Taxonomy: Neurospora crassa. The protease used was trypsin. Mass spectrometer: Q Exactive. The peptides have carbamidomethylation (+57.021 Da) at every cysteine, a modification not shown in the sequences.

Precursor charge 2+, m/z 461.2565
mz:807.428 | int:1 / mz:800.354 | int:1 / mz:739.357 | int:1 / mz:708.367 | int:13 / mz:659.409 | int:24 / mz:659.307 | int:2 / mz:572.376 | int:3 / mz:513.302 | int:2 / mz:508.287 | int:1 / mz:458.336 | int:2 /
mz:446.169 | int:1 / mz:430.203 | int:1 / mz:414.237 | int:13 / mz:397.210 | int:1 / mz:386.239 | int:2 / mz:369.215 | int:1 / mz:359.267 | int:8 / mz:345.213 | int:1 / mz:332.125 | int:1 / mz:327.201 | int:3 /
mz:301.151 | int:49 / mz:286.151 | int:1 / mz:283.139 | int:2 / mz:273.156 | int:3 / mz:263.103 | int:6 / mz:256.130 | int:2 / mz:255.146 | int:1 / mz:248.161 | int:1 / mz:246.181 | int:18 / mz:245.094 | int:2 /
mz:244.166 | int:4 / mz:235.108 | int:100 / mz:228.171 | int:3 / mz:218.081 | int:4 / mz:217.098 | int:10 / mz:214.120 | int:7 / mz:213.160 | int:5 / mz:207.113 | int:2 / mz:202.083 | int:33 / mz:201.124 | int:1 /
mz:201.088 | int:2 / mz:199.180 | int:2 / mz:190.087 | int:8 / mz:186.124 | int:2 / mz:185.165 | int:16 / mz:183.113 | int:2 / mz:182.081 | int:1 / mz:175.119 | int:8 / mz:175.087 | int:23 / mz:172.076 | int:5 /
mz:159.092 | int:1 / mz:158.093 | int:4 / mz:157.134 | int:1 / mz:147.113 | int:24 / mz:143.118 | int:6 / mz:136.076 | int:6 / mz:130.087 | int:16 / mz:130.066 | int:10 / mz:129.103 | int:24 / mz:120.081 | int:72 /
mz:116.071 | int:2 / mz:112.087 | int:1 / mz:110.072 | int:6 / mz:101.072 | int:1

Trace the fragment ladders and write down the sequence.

Precursor m/z 461.2565 at 2+ works out to 920.498 Da neutral mass.

With water plus a proton (19.018) as the starting point, the y ladder from the C-terminus reads:
y1 147.113: +128.095 = K
y2 246.181: +99.068 = V
y3 359.267: +113.086 = L/I
y4 458.336: +99.069 = V
y5 572.376: +114.040 = N
y6 659.409: +87.033 = S
How far from the last y ion to MH+? 262.10 = a gap that fits D + F, or M + M (order open)

What the steps support is <gap 262.10>SNVLVK; they leave the rest open. L = Leu or Ile.

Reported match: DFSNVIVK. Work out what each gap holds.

- DF: calculated 262.095, observed 262.10
The whole peptide comes to 920.497 Da, against 920.498 measured.

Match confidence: near certain, 99%
Interpreted peaks:
y1: 147.113
y2: 246.181
y3: 359.267
y4: 458.336
y5: 572.376
y6: 659.409
b2: 263.103
y1-H2O: 129.103
y1-NH3: 130.087
y2-H2O: 228.171
b2-H2O: 245.094
b3-H2O: 332.125
b4-H2O: 446.169
b6-NH3: 659.307
a2: 235.108
VI-CO internal: 185.165
NV-CO internal: 186.124
SN internal: 202.083
VI internal: 213.160
NV internal: 214.120
SNV-H2O internal: 283.139
SNV internal: 301.151
NVI internal: 327.201
SNVI internal: 414.237
F immonium: 120.081